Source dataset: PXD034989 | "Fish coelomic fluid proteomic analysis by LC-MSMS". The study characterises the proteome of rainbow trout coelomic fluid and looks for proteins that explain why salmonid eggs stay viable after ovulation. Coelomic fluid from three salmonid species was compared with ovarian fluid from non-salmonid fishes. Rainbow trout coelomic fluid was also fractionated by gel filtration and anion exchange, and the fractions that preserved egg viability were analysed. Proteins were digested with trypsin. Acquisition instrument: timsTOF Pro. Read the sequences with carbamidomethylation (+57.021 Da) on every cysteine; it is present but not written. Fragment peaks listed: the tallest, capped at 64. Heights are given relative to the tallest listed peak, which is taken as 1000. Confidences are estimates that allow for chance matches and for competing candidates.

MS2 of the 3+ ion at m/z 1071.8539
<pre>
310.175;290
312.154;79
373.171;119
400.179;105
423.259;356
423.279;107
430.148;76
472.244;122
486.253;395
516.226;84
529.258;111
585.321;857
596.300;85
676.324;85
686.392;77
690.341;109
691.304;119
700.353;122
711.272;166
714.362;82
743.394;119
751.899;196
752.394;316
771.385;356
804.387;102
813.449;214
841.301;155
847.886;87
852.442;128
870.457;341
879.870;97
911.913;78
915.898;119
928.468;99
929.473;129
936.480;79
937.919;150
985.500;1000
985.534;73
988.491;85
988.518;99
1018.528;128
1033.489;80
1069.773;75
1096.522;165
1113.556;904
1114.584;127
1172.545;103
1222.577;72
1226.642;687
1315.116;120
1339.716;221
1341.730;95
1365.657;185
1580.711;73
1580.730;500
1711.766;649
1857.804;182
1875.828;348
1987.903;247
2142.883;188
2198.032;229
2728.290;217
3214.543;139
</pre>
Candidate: EISGVVDAVFNYGDNMYIIQGDQVYIYK (very strong, 98%)
Monoisotopic mass: 3212.5376 Da; Matched intensity: 68%; Bond coverage: 15 of 27; Neutral mass: 3212.540 Da
Annotated peaks:
<pre>
310.175;290 y2
312.154;79 b3-H2O
373.171;119 unassigned
400.179;105 internal-GDQV
423.259;356 y3
423.279;107 unassigned
430.148;76 unassigned
472.244;122 unassigned
486.253;395 b5
516.226;84 unassigned
529.258;111 unassigned
585.321;857 b6
596.300;85 unassigned
676.324;85 unassigned
686.392;77 unassigned
690.341;109 unassigned
691.304;119 unassigned
700.353;122 b7
711.272;166 unassigned
714.362;82 unassigned
743.394;119 y12-NH3++
751.899;196 y12++
752.394;316 y12++ iso1
771.385;356 b8
804.387;102 unassigned
813.449;214 y6
841.301;155 unassigned
847.886;87 unassigned
852.442;128 b9-H2O
870.457;341 b9
879.870;97 unassigned
911.913;78 unassigned
915.898;119 unassigned
928.468;99 y7
929.473;129 unassigned
936.480;79 unassigned
937.919;150 unassigned
985.500;1000 y8
985.534;73 unassigned
988.491;85 unassigned
988.518;99 unassigned
1018.528;128 unassigned
1033.489;80 y17-NH3++
1069.773;75 unassigned
1096.522;165 y9-NH3
1113.556;904 y9
1114.584;127 unassigned
1172.545;103 y19++
1222.577;72 unassigned
1226.642;687 y10
1315.116;120 y22++
1339.716;221 y11
1341.730;95 unassigned
1365.657;185 unassigned
1580.711;73 unassigned
1580.730;500 b15
1711.766;649 b16
1857.804;182 b17-NH3
1875.828;348 unassigned
1987.903;247 b18
2142.883;188 unassigned
2198.032;229 unassigned
2728.290;217 y23
3214.543;139 unassigned
</pre>